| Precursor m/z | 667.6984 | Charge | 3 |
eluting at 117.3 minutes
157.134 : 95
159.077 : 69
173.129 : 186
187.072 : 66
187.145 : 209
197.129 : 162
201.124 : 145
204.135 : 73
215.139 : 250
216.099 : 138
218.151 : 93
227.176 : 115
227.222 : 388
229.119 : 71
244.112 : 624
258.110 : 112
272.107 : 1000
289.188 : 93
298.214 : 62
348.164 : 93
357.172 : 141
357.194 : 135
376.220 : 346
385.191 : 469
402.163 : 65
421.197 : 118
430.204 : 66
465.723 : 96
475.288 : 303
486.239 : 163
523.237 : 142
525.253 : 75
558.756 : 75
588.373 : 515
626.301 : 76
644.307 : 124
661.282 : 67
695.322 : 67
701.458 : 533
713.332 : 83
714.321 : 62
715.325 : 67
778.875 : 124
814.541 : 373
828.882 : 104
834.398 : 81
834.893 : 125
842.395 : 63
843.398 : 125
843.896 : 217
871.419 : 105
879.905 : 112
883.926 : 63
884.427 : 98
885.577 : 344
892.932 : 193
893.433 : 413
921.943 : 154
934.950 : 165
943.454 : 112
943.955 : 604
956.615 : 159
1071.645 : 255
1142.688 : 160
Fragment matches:
b2 272.107
a2 244.112
y7 701.458
y6 588.373
b3 385.191
y8 814.541
y4 376.220
y9 885.577
y5 475.288
y11 1071.645
int. IT 215.139
int. IT-28 187.145
b4 486.239
int. IT-18 197.129
y12 1142.688
y10 956.615
y2-17 201.124
int. SQ 216.099
a3 357.194
b6 644.307
int. LL 227.176
int. ADA 258.110
y3 289.188
y2 218.151
b7-18 713.332
b6-18 626.301
b5-18 525.253
int. TG 159.077
int. AD 187.072
int. SQAD 402.163
b7-17 714.321
int. ALL 298.214
Best hit: [Delta:H(2)C(2)]-NMITGTSQADAALLIVSAAK
Confidence: 0.90
PTMs: an acetaldehyde adduct on the N-terminus; Calculated mass: 2000.0612 Da; Bonds covered: 15 of 19; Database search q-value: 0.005; Neutral mass: 2000.073 Da

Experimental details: Organism of origin: Danio rerio. Digestion was done with trypsin. These are HCD spectra.